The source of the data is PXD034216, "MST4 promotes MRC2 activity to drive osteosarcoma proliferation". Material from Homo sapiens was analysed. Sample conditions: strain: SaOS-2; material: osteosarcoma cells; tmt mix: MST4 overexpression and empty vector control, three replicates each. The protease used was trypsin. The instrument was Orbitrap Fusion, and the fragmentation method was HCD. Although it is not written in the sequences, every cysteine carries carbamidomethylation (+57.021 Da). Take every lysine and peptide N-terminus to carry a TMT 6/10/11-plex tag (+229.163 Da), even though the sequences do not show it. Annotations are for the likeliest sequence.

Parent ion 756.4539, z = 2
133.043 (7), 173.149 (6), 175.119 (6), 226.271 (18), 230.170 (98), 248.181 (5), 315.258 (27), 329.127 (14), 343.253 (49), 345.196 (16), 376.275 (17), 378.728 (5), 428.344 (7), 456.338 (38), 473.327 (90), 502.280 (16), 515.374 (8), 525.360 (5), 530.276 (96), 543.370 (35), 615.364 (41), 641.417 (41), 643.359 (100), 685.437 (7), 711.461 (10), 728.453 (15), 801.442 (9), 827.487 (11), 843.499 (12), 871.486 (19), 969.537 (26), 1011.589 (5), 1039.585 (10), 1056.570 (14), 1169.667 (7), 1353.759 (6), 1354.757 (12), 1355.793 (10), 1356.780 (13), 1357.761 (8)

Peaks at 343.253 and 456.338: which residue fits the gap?
The distance between the peaks is 113.085, which fits the residue mass of leucine or isoleucine (L/I), 113.084.

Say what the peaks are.
376.275 y1+, 473.327 y2+, 641.417 y4+, 801.442 y5+, 969.537 y7+, 1056.570 y8+, 343.253 b1+, 456.338 b2+, 543.370 b3+, 711.461 b5+, 871.486 b6+, 1039.585 b8+, 525.360 b3-H2O+, 315.258 a1+, 428.344 a2+, 515.374 a3+, 843.499 a6+, 1011.589 a8+, 329.127 PAC internal, 133.043 Imm-C(cam), 230.170 tag ion

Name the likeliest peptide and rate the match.
LLSPACPAPK
Probability: 0.99
Other candidates: none in contention

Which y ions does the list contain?
y1, y2, y4, y5, y7 and y8.

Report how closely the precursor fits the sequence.
The theoretical m/z is 756.4546, which gives an error of -1.0 ppm.